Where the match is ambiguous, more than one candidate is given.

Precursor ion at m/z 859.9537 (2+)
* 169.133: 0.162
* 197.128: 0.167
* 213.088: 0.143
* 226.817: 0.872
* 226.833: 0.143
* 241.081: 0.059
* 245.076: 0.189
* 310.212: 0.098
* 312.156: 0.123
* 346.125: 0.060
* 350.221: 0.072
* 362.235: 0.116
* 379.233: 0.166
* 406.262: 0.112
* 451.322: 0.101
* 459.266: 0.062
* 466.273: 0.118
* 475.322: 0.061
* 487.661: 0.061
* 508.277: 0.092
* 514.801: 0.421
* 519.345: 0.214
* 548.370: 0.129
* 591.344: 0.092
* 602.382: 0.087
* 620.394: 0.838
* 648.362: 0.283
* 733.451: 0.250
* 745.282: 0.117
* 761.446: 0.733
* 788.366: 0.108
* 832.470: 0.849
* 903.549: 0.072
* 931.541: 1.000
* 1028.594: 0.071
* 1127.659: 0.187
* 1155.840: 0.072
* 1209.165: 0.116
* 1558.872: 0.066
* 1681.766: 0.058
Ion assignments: y7 788.366, b1 406.262, b2 519.345, b3 620.394, b5 832.470, b6 931.541, b7 1028.594, b8 1127.659, y2-H2O 245.076, b3-H2O 602.382, a6 903.549, VP-CO internal 169.133, VP internal 197.128, PD internal 213.088, PVL internal 310.212, PDV internal 312.156, SEE internal 346.125, PDVPV internal 508.277
Peptide call: (+304.21)-TLTPDVPVLSEED, probability 99%
Formula: C69[13C]7H124N14[15N]2O28
Calculated mass: 1717.8947 Da
Precursor mass error: -1.0 ppm
Share of listed intensity explained: 52%
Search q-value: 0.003
Measured neutral mass: 1717.893 Da
Cleavage: one end was not made by the enzyme
Order taken from the database: P4-D5, L9-D13

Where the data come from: The protease used was trypsin. The peptides were measured on Orbitrap Fusion Lumos.